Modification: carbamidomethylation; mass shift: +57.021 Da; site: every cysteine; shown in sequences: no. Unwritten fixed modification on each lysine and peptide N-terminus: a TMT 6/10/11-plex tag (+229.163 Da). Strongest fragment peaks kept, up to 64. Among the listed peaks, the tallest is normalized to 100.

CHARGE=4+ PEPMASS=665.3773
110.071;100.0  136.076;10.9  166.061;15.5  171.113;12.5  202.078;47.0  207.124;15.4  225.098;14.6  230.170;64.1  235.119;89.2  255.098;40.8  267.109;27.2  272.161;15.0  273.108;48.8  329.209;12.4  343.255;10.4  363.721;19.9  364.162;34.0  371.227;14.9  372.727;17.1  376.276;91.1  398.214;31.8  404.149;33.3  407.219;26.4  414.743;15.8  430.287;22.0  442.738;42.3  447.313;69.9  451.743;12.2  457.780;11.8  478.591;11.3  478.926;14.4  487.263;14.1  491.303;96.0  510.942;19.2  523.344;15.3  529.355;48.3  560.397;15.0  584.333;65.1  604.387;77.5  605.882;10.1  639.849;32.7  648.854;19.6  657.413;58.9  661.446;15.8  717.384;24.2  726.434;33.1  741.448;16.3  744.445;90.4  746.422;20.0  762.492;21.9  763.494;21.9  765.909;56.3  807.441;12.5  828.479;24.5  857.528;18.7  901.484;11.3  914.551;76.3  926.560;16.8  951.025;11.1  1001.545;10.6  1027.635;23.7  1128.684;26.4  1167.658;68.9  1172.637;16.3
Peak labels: 110.071 = imm(H) | 491.303 = y2 | 376.276 = y1 | 744.445 = b5 | 235.119 = int(PH) | 604.387 = y3 | 914.551 = b7 | 1167.658 = y8 | 584.333 = y8^2+ | 230.170 = cleaved tag | 657.413 = b4 | 765.909 = y11^2+ | 529.355 = b3 | 364.162 = int(PHE) | 726.434 = b5-18 | 639.849 = y9-18^2+ | 267.109 = int(HE) | 1128.684 = b9 | 828.479 = y5 | 717.384 = y10^2+ | 1027.635 = b8 | 430.287 = b2 | 746.422 = b12^2+ | 648.854 = y9^2+ | 510.942 = y11^3+ | 857.528 = b6 | 741.448 = y4 | 414.743 = y5^2+ | 207.124 = int(PH-28) | 272.161 = int(GLT) | 371.227 = y4^2+ | 225.098 = int(SH) | 478.926 = y10^3+ 13C | 171.113 = int(IG) | 901.484 = y14^2+ | 478.591 = y10^3+ | 1001.545 = y16^2+ | 343.255 = b1
Best hit: ISVQSIGLTPHEPLESHIDK (prob. 99%)
Mods: only the fixed ones; Molecular formula: C113[13C]8H198N28[15N]2O36; Calculated mass: 2657.4794 Da; Mass error: +0.3 ppm; Explained intensity: 71%; Bond coverage: 17 of 19; Precursor neutral mass: 2657.480 Da; Residues the ladder does not order: P13-E15

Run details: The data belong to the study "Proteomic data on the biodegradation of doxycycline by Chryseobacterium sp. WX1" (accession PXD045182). The sample was obtained from Chryseobacterium sp. P567. Sample conditions: strain: WX1; material: cells; time: 24 h; medium: doxycycline degradation medium. Protease: trypsin. Spectra from Orbitrap Exploris 480, fragmentation method HCD.